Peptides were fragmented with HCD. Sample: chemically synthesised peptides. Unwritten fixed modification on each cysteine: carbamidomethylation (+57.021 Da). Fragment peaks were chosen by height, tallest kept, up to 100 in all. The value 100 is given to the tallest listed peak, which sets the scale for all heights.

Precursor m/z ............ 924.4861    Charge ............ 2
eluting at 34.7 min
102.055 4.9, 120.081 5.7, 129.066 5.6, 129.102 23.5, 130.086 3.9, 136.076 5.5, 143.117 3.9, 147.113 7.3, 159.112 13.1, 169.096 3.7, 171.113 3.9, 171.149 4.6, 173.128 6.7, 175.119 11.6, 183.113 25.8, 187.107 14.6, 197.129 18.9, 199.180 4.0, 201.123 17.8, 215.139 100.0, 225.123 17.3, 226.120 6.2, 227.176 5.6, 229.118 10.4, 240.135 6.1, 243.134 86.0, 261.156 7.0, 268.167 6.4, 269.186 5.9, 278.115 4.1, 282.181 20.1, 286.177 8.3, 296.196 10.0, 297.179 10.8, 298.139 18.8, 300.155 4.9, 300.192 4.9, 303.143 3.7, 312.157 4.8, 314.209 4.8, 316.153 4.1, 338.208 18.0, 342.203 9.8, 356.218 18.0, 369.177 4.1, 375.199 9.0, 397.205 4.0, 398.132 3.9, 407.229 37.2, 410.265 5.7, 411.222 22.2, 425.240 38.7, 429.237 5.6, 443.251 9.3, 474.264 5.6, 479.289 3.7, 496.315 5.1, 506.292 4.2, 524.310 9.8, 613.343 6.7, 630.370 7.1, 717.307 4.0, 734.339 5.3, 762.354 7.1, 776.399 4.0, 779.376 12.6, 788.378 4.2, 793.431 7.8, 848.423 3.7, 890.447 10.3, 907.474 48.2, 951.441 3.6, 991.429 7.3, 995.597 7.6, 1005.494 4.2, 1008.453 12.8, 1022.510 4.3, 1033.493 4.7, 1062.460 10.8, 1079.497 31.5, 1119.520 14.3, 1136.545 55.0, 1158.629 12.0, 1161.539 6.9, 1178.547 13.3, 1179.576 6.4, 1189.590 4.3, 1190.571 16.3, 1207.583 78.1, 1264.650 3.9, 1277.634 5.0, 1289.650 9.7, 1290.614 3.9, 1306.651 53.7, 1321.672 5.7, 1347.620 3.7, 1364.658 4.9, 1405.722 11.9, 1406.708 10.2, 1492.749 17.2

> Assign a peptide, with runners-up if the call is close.
ELLSVVAGGDNYRVNNK [firm, 99%]

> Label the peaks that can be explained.
| m/z | ion |
|---|---|
| 215.139 | a_2 |
| 243.134 | b_2 |
| 1207.583 | y_11 |
| 1136.545 | y_10 |
| 1306.651 | y_12 |
| 907.474 | y_7 |
| 425.240 | b_4-H2O |
| 183.113 | int. LS-H2O |
| 129.102 | y_1-H2O |
| 282.181 | int. LSV-H2O |
| 338.208 | b_3-H2O |
| 356.218 | b_3 |
| 201.123 | int. LS |
| 225.123 | b_2-H2O |
| 1492.749 | y_14 |
| 187.107 | int. SV |
| 1119.520 | y_10-NH3 |
| 159.112 | int. SV-CO |
| 1405.722 | y_13 |
| 890.447 | y_7-NH3 |
| 296.196 | int. LLS-H2O |
| 524.310 | b_5-H2O |
| 443.251 | b_4 |
| 375.199 | y_3 |
| 286.177 | int. SVV |
| 793.431 | y_6 |
| 147.113 | y_1 |
| 630.370 | y_5 |
| 261.156 | y_2 |
| 613.343 | y_5-NH3 |
| 173.128 | int. LS-CO |
| 268.167 | int. SVV-H2O |
| 227.176 | int. LL |
| 129.066 | int. AG |
| 474.264 | y_4 |
| 136.076 | imm Y |
| 300.192 | int. LSV |
| 102.055 | a_1 |
| 314.209 | int. LLS |
| 1022.510 | y_8 |
| 278.115 | int. NY |
| 199.180 | int. LL-CO |
| 776.399 | y_6-NH3 |
| 130.086 | y_1-NH3 |
| 143.117 | int. VA-CO |
| 171.113 | int. VA |
| 169.096 | int. SV-H2O |

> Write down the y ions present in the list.
y1, y2, y3, y4, y5, y6, y7, y8, y10, y11, y12, y13 and y14.

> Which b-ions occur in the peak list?
b2, b3 and b4.